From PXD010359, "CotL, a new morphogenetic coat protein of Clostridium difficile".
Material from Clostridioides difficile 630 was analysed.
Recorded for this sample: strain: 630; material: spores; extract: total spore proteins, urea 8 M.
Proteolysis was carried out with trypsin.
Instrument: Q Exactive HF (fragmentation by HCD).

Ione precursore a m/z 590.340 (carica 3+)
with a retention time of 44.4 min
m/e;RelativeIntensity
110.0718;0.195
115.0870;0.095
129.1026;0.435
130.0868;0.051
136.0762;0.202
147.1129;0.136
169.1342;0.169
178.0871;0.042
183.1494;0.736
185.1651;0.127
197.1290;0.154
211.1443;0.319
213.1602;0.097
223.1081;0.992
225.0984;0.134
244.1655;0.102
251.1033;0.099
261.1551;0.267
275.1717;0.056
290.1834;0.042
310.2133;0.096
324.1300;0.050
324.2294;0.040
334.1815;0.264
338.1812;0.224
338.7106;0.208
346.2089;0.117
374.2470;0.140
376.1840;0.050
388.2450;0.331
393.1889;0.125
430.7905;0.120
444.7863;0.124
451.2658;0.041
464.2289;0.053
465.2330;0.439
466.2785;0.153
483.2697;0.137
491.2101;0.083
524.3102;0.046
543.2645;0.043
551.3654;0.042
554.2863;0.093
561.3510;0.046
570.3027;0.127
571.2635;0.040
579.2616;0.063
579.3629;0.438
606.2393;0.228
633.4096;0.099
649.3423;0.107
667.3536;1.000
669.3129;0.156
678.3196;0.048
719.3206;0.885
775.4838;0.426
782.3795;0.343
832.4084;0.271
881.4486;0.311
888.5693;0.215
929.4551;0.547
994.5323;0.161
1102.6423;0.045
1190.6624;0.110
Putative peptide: KLSHLPVIVDPSHAAGK
Confidence in the match: firm, 99%
Next best: none close
PTMs: none
Matched intensity: 47%
Bond coverage: 12 of 16
Protein match: 3-deoxy-D-arabino-heptulosonate 7-phosphate synthase (aroF1, Q187E1)
Position in protein: 260-276
Protein's organism: Clostridioides difficile
Measured neutral mass: 1767.998 Da
Order not shown by the fragments: K1-H4, A15-G16
Fragment ions:
110.0718 immonium H
129.1026 y1-H2O
130.0868 y1-NH3
147.1129 y1
275.1717 y3
290.1834 b5^2
310.2133 int LPV
334.1815 y7^2
338.1812 int LSH
338.7106 b6^2
346.2089 y4
388.2450 b7^2
393.1889 int PSHA
444.7863 b8^2
451.2658 int LSHL
464.2289 int PSHAA
466.2785 b4
483.2697 y5
524.3102 int PVIVD
551.3654 a5
561.3510 b5-H2O
570.3027 y6
579.3629 b5
649.3423 y7-H2O
667.3536 y7
775.4838 b7
782.3795 y8
881.4486 y9
888.5693 b8
994.5323 y10
1190.6624 y12
Likely co-fragmented peptide: SYPILDDDNK/2 at m/z 590.28, with b2 251.1033, y2 261.1551, y3 376.1840, y4 491.2101, y5 606.2393, y6 719.3206, y7 832.4084, y8 929.4551